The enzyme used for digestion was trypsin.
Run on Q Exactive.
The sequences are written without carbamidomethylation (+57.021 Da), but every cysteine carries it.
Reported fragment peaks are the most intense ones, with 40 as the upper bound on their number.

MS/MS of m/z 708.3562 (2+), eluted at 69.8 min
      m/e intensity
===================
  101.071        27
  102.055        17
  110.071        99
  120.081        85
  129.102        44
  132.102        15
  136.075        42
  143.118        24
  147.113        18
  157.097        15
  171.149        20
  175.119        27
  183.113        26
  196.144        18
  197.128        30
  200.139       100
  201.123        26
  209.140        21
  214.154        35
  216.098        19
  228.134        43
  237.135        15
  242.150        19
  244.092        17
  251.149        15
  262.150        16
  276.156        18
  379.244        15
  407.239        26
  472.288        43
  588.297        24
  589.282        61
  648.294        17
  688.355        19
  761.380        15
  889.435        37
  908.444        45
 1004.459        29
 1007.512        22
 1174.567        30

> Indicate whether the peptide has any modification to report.
No reportable modification.

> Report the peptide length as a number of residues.
13 residues.

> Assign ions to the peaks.
a1 at 101.071, imm. E at 102.055, y1 at 175.119, a2 at 214.154, b2 at 242.150, internal-DGA at 244.092, y2 at 262.150, y5 at 648.294, y6 at 761.380, y8 at 889.435, y9 at 1004.459, b10-H2O at 1007.512, y11 at 1174.567

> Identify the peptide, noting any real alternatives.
{"QLGLDGAIQEESR": 0.90}

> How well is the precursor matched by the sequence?
Against the calculated m/z of 708.3599, the error is -5.2 ppm.